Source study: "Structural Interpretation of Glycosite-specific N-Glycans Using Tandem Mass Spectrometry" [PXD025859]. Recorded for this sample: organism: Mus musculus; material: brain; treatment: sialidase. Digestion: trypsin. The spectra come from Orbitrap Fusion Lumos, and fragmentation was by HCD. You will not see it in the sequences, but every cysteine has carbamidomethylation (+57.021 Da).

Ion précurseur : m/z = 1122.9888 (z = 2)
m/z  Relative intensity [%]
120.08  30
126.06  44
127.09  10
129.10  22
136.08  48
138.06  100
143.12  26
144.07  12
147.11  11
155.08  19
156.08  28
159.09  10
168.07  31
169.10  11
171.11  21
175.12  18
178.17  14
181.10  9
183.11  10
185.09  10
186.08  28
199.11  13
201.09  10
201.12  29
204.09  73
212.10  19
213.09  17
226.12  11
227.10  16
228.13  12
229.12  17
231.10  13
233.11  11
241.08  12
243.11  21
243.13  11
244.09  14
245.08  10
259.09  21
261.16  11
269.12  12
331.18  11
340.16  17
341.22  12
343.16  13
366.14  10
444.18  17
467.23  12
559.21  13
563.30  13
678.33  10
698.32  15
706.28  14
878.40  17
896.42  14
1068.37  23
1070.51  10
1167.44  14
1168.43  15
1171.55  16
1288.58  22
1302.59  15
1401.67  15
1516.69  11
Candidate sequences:
1) GPYCNHDIGGFFETGTWMR, 80%
Fragment matches: {"y1": 175.12, "y11": 1288.58, "y12": 1401.67, "y13": 1516.69, "b2": 155.08, "a2": 127.09, "imm F": 120.08, "imm Y": 136.08, "imm W": 159.09}